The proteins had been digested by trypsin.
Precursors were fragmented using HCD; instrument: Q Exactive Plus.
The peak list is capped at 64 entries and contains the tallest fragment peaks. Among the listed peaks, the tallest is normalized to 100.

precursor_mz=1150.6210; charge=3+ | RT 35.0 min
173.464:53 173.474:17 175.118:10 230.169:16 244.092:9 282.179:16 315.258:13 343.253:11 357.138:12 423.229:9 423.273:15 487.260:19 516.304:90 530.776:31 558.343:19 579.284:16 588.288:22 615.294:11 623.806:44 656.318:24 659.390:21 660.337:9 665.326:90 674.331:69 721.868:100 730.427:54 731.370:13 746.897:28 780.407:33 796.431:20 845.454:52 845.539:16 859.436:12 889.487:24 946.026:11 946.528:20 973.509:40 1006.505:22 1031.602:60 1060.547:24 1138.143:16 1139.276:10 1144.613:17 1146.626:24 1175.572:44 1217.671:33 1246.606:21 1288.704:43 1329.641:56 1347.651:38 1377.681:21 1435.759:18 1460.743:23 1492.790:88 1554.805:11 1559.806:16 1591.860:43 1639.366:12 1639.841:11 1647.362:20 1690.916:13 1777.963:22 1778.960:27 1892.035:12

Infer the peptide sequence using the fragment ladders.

Precursor (3+) at m/z 1150.6210: neutral mass 3448.841 Da.

y series, read from the C-terminus, beginning at water plus a proton (19.018):
y1 175.118: +156.100 = R
y 845.539: +670.421 = a gap that this step does not resolve
y 1031.602: +186.063 = tentatively W, or A + D, or E + G, order unknown
y 1146.626: +115.024 = D
y 1217.671: +71.045 = A
y 1288.704: +71.033 = A
y 1435.759: +147.055 = F
y 1492.790: +57.031 = G
y 1591.860: +99.070 = V
y 1690.916: +99.056 = V
y 1777.963: +87.047 = S
Final y -> MH+: 1671.89 = a gap that this step does not resolve

b ladder as read from the N-terminus, with a proton (1.007) as the base:
b1 343.253: +342.246 = L/I with the terminal +229.16
b 558.343: +215.090 = tentatively N + T, or Q + S, order unknown
b 659.390: +101.047 = T
b 730.427: +71.037 = A
b 845.454: +115.027 = D
b 973.509: +128.055 = Q
b 1060.547: +87.038 = S
b 1175.572: +115.025 = D
b 1246.606: +71.034 = A
b 1347.651: +101.045 = T
b 1460.743: +113.092 = L/I
b 1559.806: +99.063 = V

b 1559.806 plus y 1777.963 differs from the neutral mass plus two protons by 113.09 = L/I

Putting the steps together: (+229.16)-L[215.090]TADQSDATLVLSVVGFAAD[186.063][670.421]R. This is not a full sequence. L = Leu or Ile.

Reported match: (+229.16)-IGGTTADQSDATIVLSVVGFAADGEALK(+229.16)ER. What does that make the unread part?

Gap 215.090 -> GGT (215.091)
Gap 186.063 -> GE (186.064)
Gap 670.421 -> ALK(+229.16)E (670.422)
Calculated mass 3448.846 Da; observed 3448.841 Da.

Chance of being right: 99%
Ion assignments:
* 175.118 = y1
* 230.169 = whole tag
* 244.092 = internal-DQ
* 315.258 = a1
* 343.253 = b1
* 423.273 = y5(2+)
* 516.304 = y7(2+)
* 558.343 = b4
* 659.390 = b5
* 730.427 = b6
* 746.897 = y12(2+)
* 796.431 = y13(2+)
* 845.454 = b7
* 845.539 = y5
* 889.487 = y15(2+)
* 946.026 = y16(2+)
* 946.528 = y16(2+) 13C
* 973.509 = b8
* 1031.602 = y7
* 1060.547 = b9
* 1138.143 = y20(2+)
* 1144.613 = p-H2O(3+)
* 1146.626 = y8
* 1175.572 = b10
* 1217.671 = y9
* 1246.606 = b11
* 1288.704 = y10
* 1329.641 = b12-H2O
* 1347.651 = b12
* 1435.759 = y11
* 1460.743 = b13
* 1492.790 = y12
* 1559.806 = b14
* 1591.860 = y13
* 1690.916 = y14
* 1777.963 = y15
* 1778.960 = y15 13C